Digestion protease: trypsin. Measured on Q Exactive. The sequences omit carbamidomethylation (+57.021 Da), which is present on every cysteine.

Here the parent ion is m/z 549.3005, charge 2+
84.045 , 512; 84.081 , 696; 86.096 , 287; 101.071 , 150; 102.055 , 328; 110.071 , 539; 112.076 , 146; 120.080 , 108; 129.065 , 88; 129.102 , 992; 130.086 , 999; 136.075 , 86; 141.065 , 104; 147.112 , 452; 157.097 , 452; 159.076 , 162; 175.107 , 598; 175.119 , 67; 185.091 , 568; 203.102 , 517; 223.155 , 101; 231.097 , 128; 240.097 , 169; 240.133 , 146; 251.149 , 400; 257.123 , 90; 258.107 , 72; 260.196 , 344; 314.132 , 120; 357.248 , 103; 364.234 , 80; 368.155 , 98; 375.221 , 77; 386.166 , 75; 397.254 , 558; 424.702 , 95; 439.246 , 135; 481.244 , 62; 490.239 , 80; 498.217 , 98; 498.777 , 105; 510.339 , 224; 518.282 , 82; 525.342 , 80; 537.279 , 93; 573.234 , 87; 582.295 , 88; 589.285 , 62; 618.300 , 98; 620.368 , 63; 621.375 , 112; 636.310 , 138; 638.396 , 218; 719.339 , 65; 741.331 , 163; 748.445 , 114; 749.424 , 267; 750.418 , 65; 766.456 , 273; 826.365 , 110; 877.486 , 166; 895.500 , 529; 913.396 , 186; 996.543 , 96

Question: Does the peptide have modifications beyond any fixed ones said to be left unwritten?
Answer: No, there is none to report.

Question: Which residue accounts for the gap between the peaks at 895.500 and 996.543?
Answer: The observed gap, 101.043, agrees with the residue mass of threonine (T), 101.048.

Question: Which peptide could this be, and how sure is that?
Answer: TTEQQIHLK
Conf.: 99%

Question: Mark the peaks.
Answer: {"84.045": "imm E-18", "84.081": "imm K-17", "86.096": "imm L/I", "101.071": "imm Q", "102.055": "imm E", "110.071": "imm H", "129.102": "y(1)-18", "130.086": "y(1)-17", "147.112": "y(1)", "175.107": "a(2)", "185.091": "b(2)-18", "203.102": "b(2)", "223.155": "IH-28 internal", "231.097": "TE internal", "240.097": "EQ-18 internal", "251.149": "IH internal", "257.123": "QQ internal", "258.107": "EQ internal", "260.196": "y(2)", "314.132": "b(3)-18", "364.234": "IHL internal", "368.155": "EQQ-18 internal", "375.221": "y(6)-17^2", "386.166": "EQQ internal", "397.254": "y(3)", "439.246": "y(7)-18^2", "498.777": "y(8)^2", "510.339": "y(4)", "621.375": "y(5)-17", "638.396": "y(5)", "749.424": "y(6)-17", "766.456": "y(6)", "877.486": "y(7)-18", "895.500": "y(7)", "996.543": "y(8)"}

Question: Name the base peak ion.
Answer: m/z 130.086: y(1)-17, the last residue (K), charge 1+ after loss of ammonia.